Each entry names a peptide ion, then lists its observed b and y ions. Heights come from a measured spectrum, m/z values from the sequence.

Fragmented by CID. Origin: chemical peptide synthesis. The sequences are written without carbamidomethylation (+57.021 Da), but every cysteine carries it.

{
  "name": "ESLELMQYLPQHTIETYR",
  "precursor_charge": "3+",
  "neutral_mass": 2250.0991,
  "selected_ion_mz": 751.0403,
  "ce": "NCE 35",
  "peaks": [[1257.6586, 13, "y10"], [1204.5918, 3, "b10"], [1144.5746, 25, "y9"], [1107.5391, 140, "b9"], [1061.5355, 29, "y17++"], [1047.5217, 13, "y8"], [1018.0195, 65, "y16++"], [994.4550, 52, "b8"], [961.4775, 178, "y15++"], [957.4693, 11, "b16++"], [919.4632, 69, "y7"], [906.9455, 14, "b15++"], [896.9562, 349, "y14++"], [842.4242, 28, "b14++"], [840.4141, 521, "y13++"], [831.3917, 36, "b7"], [785.8821, 14, "b13++"], [782.4043, 28, "y6"], [774.8939, 311, "y12++"], [735.3583, 62, "b12++"], [710.8646, 373, "y11++"], [703.3331, 48, "b6"], [681.3566, 28, "y5"], [629.3329, 233, "y10++"], [572.7909, 1000, "y9++"], [568.2725, 52, "y4"], [524.2645, 27, "y8++"], [460.2352, 33, "y7++"], [459.2086, 21, "b4"], [439.2299, 18, "y3"], [341.1819, 11, "y5++"], [338.1823, 5, "y2"], [330.1660, 10, "b3"], [217.0819, 2, "b2"]]
}

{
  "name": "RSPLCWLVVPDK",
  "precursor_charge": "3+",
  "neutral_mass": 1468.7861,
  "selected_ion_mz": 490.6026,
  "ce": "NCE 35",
  "peaks": [[1129.6074, 1, "y9"], [1111.6082, 2, "b9"], [1016.5234, 3, "y8"], [1012.5397, 13, "b8"], [913.4713, 43, "b7"], [856.4927, 100, "y7"], [800.3872, 142, "b6"], [670.4134, 172, "y6"], [662.3475, 10, "b11++"], [657.3497, 3, "y11++"], [614.3079, 140, "b5"], [613.8337, 4, "y10++"], [604.8340, 14, "b10++"], [565.3074, 2, "y9++"], [557.3293, 822, "y5"], [556.3077, 245, "b9++"], [508.7653, 38, "y8++"], [506.7735, 397, "b8++"], [458.2609, 420, "y4"], [457.2393, 1000, "b7++"], [454.2773, 91, "b4"], [428.7500, 144, "y7++"], [400.6972, 217, "b6++"], [359.1925, 187, "y3"], [341.1932, 14, "b3"], [335.7103, 104, "y6++"], [307.6576, 96, "b5++"], [279.1683, 35, "y5++"], [262.1397, 36, "y2"], [244.1404, 11, "b2"], [229.6341, 7, "y4++"], [227.6423, 15, "b4++"], [180.0999, 1, "y3++"], [171.1002, 5, "b3++"], [147.1128, 5, "y1"]]
}

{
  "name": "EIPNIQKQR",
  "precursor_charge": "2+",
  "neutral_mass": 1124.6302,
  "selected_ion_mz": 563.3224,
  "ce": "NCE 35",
  "peaks": [[951.5258, 2, "b8"], [883.5108, 99, "y7"], [823.4672, 1, "b7"], [786.4581, 10, "y6"], [695.3723, 2, "b6"], [672.4152, 19, "y5"], [567.3137, 1, "b5"], [559.3311, 5, "y4"], [498.8011, 84, "y8++"], [476.2665, 3, "b8++"], [454.2296, 3, "b4"], [442.2591, 1000, "y7++"], [431.2725, 16, "y3"], [412.2372, 3, "b7++"], [393.7327, 9, "y6++"], [340.1867, 1, "b3"], [336.7112, 1, "y5++"], [303.1775, 20, "y2"], [280.1692, 1, "y4++"], [243.1339, 10, "b2"], [175.1190, 6, "y1"]]
}

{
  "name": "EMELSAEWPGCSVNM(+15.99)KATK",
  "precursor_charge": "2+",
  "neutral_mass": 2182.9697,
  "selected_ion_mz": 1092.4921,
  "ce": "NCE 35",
  "peaks": [[1936.8237, 15, "b17"], [1865.7866, 5, "b16"], [1794.8513, 16, "y16"], [1737.6917, 7, "b15"], [1681.7672, 23, "y15"], [1594.7352, 77, "y14"], [1590.6562, 2, "b14"], [1523.6981, 64, "y13"], [1476.6134, 20, "b13"], [1394.6555, 297, "y12"], [1377.5449, 186, "b12"], [1208.5762, 1000, "y11"], [1130.4823, 16, "b10"], [1111.5234, 37, "y10"], [1054.5020, 94, "y9"], [1019.4394, 323, "b18++"], [976.4081, 165, "b8"], [968.9155, 41, "b17++"], [933.3970, 15, "b16++"], [897.9293, 82, "y16++"], [894.4713, 64, "y8"], [841.3873, 47, "y15++"], [807.4393, 81, "y7"], [790.3287, 73, "b7"], [762.3527, 58, "y13++"], [708.3709, 17, "y6"], [697.8314, 35, "y12++"], [661.2861, 13, "b6"], [594.3279, 13, "y5"], [590.2490, 28, "b5"], [556.2654, 24, "y10++"], [503.2170, 12, "b4"], [447.2926, 7, "y4"], [390.1329, 30, "b3"], [319.1976, 22, "y3"]]
}

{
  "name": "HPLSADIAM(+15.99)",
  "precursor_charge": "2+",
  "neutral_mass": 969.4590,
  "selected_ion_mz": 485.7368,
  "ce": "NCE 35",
  "peaks": [[833.4073, 5, "y8"], [805.4203, 1000, "b8"], [736.3546, 22, "y7"], [734.3832, 435, "b7"], [623.2705, 13, "y6"], [621.2991, 63, "b6"], [536.2385, 8, "y5"], [506.2722, 18, "b5"], [465.2014, 25, "y4"], [435.2350, 11, "b4"], [403.2138, 62, "b8++"], [367.6952, 15, "b7++"], [350.1744, 50, "y3"], [348.2030, 11, "b3"], [311.1532, 1, "b6++"], [237.0903, 284, "y2"], [235.1190, 29, "b2"], [218.1212, 1, "b4++"], [166.0532, 361, "y1"]]
}

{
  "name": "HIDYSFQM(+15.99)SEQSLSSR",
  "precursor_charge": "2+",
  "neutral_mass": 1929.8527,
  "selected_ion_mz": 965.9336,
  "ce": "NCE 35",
  "peaks": [[1756.7483, 77, "b15"], [1680.7170, 1000, "y14"], [1669.7163, 19, "b14"], [1582.6842, 132, "b13"], [1565.6901, 438, "y13"], [1469.6002, 78, "b12"], [1402.6267, 468, "y12"], [1382.5681, 155, "b11"], [1315.5947, 345, "y11"], [1254.5095, 90, "b10"], [1168.5262, 391, "y10"], [1125.4669, 64, "b9"], [1040.4677, 283, "y9"], [1038.4349, 208, "b8"], [897.4042, 149, "y15++"], [893.4323, 646, "y8"], [891.3995, 498, "b7"], [840.8621, 12, "y14++"], [835.3618, 114, "b14++"], [806.4003, 53, "y7"], [763.3409, 802, "b6"], [735.3037, 158, "b12++"], [677.3577, 261, "y6"], [658.3010, 234, "y11++"], [627.7584, 278, "b10++"], [616.2725, 191, "b5"], [563.2371, 66, "b9++"], [549.2991, 239, "y5"], [529.2405, 151, "b4"], [462.2671, 507, "y4"], [366.1772, 226, "b3"], [349.1830, 132, "y3"]]
}

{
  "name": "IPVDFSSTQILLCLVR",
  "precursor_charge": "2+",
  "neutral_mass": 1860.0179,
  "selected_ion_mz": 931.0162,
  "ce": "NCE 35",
  "peaks": [[1747.9412, 16, "y15"], [1686.9135, 103, "b15"], [1650.8883, 184, "y14"], [1587.8451, 44, "b14"], [1551.8199, 406, "y13"], [1474.7610, 87, "b13"], [1436.7930, 448, "y12"], [1314.7303, 235, "b12"], [1289.7246, 895, "y11"], [1202.6925, 1000, "y10"], [1201.6464, 361, "b11"], [1115.6605, 417, "y9"], [1088.5623, 419, "b10"], [1014.6129, 390, "y8"], [975.4782, 274, "b9"], [886.5543, 546, "y7"], [874.4742, 988, "y15++"], [847.4196, 33, "b8"], [825.9478, 8, "y14++"], [776.4136, 12, "y13++"], [773.4702, 945, "y6"], [746.3719, 46, "b7"], [718.9001, 24, "y12++"], [660.3862, 807, "y5"], [659.3399, 92, "b6"], [601.8499, 5, "y10++"], [572.3079, 158, "b5"], [558.3339, 3, "y9++"], [547.3021, 990, "y4"], [425.2395, 164, "b4"], [387.2714, 162, "y3"], [310.2125, 30, "b3"], [274.1874, 19, "y2"]]
}

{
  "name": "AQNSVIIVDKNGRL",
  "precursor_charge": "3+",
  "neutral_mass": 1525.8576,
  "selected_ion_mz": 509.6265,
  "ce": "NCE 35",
  "peaks": [[1027.6259, 3, "y9"], [940.5098, 3, "b9"], [914.5418, 5, "y8"], [825.4828, 3, "b8"], [801.4577, 15, "y7"], [728.4175, 20, "y13++"], [726.4145, 6, "b7"], [702.3893, 15, "y6"], [698.3888, 48, "b13++"], [664.3882, 1000, "y12++"], [620.3383, 7, "b12++"], [613.3304, 12, "b6"], [607.3668, 118, "y11++"], [591.8275, 11, "b11++"], [587.3624, 19, "y5"], [563.8508, 101, "y10++"], [514.3166, 30, "y9++"], [500.2463, 211, "b5"], [459.2674, 39, "y4"], [457.7745, 50, "y8++"], [401.2325, 49, "y7++"], [401.1779, 49, "b4"], [351.6983, 15, "y6++"], [345.2245, 10, "y3"], [314.1459, 21, "b3"], [294.1848, 25, "y5++"], [288.2030, 5, "y2"], [230.1373, 17, "y4++"], [200.1030, 104, "b2"], [173.1159, 7, "y3++"]]
}

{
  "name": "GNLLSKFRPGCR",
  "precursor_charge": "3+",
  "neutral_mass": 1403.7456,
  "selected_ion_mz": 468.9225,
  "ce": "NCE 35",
  "peaks": [[1070.6106, 1, "b10"], [1007.5203, 1, "y8"], [920.4883, 1, "y7"], [916.5363, 1, "b8"], [792.3934, 2, "y6"], [760.4352, 4, "b7"], [674.3693, 165, "y11++"], [617.3479, 724, "y10++"], [615.8242, 15, "b11++"], [613.3668, 8, "b6"], [560.8058, 1000, "y9++"], [507.2982, 8, "b9++"], [489.2238, 177, "y4"], [485.2718, 12, "b5"], [460.7478, 169, "y7++"], [458.7718, 111, "b8++"], [398.2398, 50, "b4"], [396.7003, 190, "y6++"], [392.1711, 10, "y3"], [335.1496, 3, "y2"], [323.1661, 48, "y5++"], [307.1870, 2, "b6++"], [285.1557, 199, "b3"], [245.1156, 9, "y4++"], [196.5892, 1, "y3++"], [175.1190, 15, "y1"], [172.0717, 201, "b2"]]
}